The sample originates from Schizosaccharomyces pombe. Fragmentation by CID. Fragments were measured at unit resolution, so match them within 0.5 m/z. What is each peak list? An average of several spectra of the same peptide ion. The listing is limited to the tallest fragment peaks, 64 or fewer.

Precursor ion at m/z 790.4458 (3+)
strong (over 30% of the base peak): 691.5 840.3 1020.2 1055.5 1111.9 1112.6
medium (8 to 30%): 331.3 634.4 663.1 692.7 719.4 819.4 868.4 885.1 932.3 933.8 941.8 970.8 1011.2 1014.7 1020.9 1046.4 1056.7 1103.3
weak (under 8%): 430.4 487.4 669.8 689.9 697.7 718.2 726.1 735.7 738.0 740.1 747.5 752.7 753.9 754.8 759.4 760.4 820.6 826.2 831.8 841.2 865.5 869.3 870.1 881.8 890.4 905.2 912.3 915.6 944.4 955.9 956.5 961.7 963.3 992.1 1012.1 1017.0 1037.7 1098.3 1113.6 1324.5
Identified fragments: 331.3 is y3 +AIK, 430.4 is y4 +V, 487.4 is y5 +G, 634.4 is y6 +F, 691.5 is y7 +G, 819.4 is y8 +Q, 890.4 is b9, 1037.7 is b10 +F, 663.1 is b13 2+ +SAE, 719.4 is b14 2+ +I, 840.3 is b16 2+ +LQ, 868.4 is b17 2+ +G, 941.8 is b18 2+ +F, 970.8 is b19 2+ +G, 1020.2 is b20 2+ +V, 1055.5 is b21 2+ +A, 1112.6 is b22 2+ +I, 915.6 is y9-NH3, 1011.2 is b20-H2O 2+, 1103.3 is b22-H2O 2+, 932.3 is y18 2+ or y9, 820.6 is y8 M+1
Proposed sequence: VVGLHLVGDFSAEILQGFGVAIK
ID confidence: high, 99%
Modified residues: none | Intensity explained: 62% | Backbone bonds with an ion: 12 of 22 | Protein match: Glutathione reductase (pgr1, P78965)